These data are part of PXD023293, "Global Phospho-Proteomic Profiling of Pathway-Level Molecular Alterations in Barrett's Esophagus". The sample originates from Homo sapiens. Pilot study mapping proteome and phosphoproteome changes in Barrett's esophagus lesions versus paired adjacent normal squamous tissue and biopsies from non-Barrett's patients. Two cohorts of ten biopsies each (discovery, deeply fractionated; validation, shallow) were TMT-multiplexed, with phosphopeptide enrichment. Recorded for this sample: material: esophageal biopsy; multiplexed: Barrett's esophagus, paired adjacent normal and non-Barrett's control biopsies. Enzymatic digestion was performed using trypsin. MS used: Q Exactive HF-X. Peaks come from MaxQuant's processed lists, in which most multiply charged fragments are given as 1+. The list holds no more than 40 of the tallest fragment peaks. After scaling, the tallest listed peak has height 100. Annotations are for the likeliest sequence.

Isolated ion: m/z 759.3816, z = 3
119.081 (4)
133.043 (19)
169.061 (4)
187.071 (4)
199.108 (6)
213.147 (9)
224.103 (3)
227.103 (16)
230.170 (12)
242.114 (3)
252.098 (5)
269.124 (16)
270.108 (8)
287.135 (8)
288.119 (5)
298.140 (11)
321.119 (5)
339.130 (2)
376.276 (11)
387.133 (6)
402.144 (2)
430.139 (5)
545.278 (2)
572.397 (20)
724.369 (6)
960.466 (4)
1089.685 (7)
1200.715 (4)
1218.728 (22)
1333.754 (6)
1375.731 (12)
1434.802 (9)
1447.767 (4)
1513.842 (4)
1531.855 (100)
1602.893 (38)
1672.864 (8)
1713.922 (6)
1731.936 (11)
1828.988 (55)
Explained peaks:
y1 376.276
y3 572.397
y5 1089.685
y6 1218.728
y7 1333.754
y8 1434.802
y9 1531.855
y10 1602.893
y11 1731.936
y12 1828.988
b2 187.071
b3 288.119
y6-H2O 1200.715
y9-H2O 1513.842
y11-H2O 1713.922
b2-H2O 169.061
b3-H2O 270.108
b4-H2O 430.139
int. PT 199.108
int. PE 227.103
int. PEA 298.140
int. C[+57.0215]PE 387.133
int. PTDEC[+57.0215]K[+229.1629] 960.466
C(cam) immonium 133.043
cleaved tag 230.170
Candidate: EGTC[+57.0215]PEAPTDEC[+57.0215]K[+229.1629]PVK[+229.1629] [very strong]
Formula: C90[13C]8H160N22[15N]2O33S2; Bonds covered: 12 of 15; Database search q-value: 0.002; From protein: Serotransferrin (TF, P02787); Taxon: Homo sapiens; Neutral mass: 2275.123 Da